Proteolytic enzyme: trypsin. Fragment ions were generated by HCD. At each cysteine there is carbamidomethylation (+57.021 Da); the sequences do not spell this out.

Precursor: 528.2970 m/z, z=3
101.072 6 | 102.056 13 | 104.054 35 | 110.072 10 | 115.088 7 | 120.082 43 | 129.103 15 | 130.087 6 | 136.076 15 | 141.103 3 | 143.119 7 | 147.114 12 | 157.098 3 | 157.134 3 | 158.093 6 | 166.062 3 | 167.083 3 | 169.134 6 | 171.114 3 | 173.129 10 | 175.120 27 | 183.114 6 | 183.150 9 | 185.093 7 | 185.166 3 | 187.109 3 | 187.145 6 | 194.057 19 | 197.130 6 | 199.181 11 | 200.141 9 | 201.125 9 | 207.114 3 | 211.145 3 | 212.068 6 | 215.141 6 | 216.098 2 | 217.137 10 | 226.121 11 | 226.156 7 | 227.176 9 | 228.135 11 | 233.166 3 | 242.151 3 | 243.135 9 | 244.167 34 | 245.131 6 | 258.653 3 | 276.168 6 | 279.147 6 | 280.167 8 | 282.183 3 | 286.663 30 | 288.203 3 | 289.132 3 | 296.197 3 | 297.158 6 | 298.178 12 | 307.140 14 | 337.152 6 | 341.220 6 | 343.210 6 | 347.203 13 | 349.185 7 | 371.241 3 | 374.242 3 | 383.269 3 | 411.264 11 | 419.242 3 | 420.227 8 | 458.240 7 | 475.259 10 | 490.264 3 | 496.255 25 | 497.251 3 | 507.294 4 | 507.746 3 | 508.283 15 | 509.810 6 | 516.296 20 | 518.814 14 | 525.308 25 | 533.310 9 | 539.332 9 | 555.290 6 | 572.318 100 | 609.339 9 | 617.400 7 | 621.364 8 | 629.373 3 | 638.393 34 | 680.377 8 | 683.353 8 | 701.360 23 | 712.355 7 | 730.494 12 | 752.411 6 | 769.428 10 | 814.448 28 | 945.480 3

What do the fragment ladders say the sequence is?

In neutral form, the 3+ precursor at m/z 528.2970 has a mass of 1581.869 Da.

y ladder (C-terminus first), start = water + proton (19.018):
y1 175.120: +156.102 = R
y2 276.168: +101.048 = T
y3 347.203: +71.035 = A
y4 475.259: +128.056 = Q
y5 572.318: +97.059 = P
y6 701.360: +129.042 = E
y7 814.448: +113.088 = L/I
y8 945.480: +131.032 = M
Delta mass, final y ion to intact peptide (MH+): 637.40 = a gap (residues unknown)

b-ion series, N-terminus onward, starting at 1.007 (a proton):
b2 185.093: +184.086 = a gap consistent with P + S
b3 298.178: +113.085 = L/I
b4 411.264: +113.086 = L/I
b5 525.308: +114.044 = N
b6 638.393: +113.085 = L/I
b7 769.428: +131.035 = M

From these steps alone: <gap 184.086>LLNLMLEPQATR. Any L could be I.

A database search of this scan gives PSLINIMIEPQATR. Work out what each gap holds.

184.086 Da is PS, whose residues add up to 184.085.
Calculated mass 1581.855 Da; observed 1581.869 Da.

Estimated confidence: very high, 99%
Fragment matches: y1 (175.120), y2 (276.168), y3 (347.203), y4 (475.259), y5 (572.318), y5 2+ (286.663), y6 (701.360), y7 (814.448), y8 (945.480), b2 (185.093), b3 (298.178), b4 (411.264), b5 (525.308), b6 (638.393), b7 (769.428), y1-NH3 (158.093), y4-NH3 (458.240), y5-NH3 (555.290), y6-H2O (683.353), b2-H2O (167.083), b3-H2O (280.167), b5-H2O (507.294), b5-NH3 (508.283), b6-NH3 (621.364), b7-NH3 (752.411), a2 (157.098), a4 (383.269), internal SL-CO (173.129), internal SL-H2O (183.114), internal LI-CO (199.181), internal IN-CO (200.141), internal SL (201.125), internal IE-CO (215.141), internal IM-CO (217.137), internal PQ (226.121), internal LI (227.176), internal IN (228.135), internal IE (243.135), internal IM (245.131), internal PQA (297.158), internal LIN (341.220), imm Q (101.072), imm E (102.056), imm M (104.054)